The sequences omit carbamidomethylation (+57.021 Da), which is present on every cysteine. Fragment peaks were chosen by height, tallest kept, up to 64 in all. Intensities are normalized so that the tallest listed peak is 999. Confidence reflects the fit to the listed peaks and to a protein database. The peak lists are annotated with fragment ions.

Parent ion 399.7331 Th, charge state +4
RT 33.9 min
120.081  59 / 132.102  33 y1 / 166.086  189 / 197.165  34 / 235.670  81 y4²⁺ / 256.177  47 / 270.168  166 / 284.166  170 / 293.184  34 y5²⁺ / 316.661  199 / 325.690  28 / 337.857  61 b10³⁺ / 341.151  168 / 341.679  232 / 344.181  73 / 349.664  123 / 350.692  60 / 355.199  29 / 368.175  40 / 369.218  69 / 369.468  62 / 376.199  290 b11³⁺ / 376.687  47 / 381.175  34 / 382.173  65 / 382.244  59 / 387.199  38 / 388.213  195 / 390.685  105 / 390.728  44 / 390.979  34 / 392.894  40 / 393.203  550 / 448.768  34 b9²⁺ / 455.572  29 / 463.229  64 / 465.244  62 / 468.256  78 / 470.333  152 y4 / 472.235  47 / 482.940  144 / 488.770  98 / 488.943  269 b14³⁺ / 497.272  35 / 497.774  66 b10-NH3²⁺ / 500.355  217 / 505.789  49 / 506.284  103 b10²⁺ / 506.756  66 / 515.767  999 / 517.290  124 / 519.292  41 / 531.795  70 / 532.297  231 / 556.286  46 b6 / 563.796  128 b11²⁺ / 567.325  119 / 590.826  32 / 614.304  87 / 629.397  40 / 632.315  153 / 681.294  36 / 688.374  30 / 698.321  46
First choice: ARAAGEKVLDDPKLL
Confidence: probable, 90%
Other possibilities: none
Modified residues: none; Molecular formula: C70H122N20O22; Error: -0.6 ppm; Share of listed intensity explained: 18%; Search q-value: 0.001; Protein match: Ribosomal RNA-processing protein 14/surfeit locus protein 6 C-terminal domain-containing protein (CHLRE_02g082300v5, A0A2K3E0K0); Location: 317-331; Protein's organism: Chlamydomonas reinhardtii; Precursor neutral mass: 1594.903 Da

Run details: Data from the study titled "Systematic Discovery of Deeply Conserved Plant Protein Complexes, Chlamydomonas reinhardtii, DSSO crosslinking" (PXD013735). The sample was taken from Chlamydomonas reinhardtii. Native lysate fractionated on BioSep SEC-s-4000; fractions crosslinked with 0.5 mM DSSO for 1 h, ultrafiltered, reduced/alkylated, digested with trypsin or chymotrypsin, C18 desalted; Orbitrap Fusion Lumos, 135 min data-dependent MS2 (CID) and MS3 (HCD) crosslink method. Sample conditions: run type: fraction series; strain: UTEX 90; material: whole-cell native extract; treatment: DSSO crosslinking (0.5 mM, 1 hour); extract: size exclusion chromatography fraction of native extract; fraction: SEC fraction 14. Protease used: chymotrypsin. Mass spectrometer Orbitrap Fusion Lumos, fragmentation CID.